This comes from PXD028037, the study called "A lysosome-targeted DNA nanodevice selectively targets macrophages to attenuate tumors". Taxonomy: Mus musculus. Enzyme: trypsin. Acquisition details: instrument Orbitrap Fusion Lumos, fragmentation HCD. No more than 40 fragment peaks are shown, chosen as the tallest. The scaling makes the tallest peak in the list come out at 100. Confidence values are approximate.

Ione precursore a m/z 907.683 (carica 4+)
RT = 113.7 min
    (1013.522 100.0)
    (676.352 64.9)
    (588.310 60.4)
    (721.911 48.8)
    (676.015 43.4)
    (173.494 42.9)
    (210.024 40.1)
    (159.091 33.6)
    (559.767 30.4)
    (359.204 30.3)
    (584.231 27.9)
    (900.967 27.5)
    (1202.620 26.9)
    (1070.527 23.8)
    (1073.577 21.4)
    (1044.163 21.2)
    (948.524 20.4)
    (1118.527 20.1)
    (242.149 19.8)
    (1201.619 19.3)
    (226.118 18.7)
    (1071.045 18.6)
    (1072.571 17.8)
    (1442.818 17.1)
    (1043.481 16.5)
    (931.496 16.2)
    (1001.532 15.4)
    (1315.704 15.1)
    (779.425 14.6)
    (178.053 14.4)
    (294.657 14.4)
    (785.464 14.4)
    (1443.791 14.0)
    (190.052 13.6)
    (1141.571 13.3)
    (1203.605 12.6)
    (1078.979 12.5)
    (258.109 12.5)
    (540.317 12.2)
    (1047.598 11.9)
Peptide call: NTQSENNAELNSWNPQNEDPQGIVYAQVKPSR (90%)
Chemical formula: C153H235N47O56
Theoretical neutral mass: 3626.6986 Da
Matched intensity: 46%
Cleavages seen: 8 of 31
Protein: Leukocyte immunoglobulin-like receptor subfamily B member 4A (Lilrb4a, Q64281)
Taxon: Mus musculus
Neutral mass: 3626.703 Da
Order taken from the database: N1-N14, P15-Q16, N17-E18, P20-I23, A26-K29, P30-R32
Annotated peaks: imm. W 159.091 | y3 359.204 | PQNED internal 584.231 | y18+++ 676.015 | y18+++ M+1 676.352 | y13++ 721.911 | y14++ 779.425 | y7 785.464 | y16++ 900.967 | y8-NH3 931.496 | y8 948.524 | y18++ 1013.522 | y9 1047.598 | y13 1442.818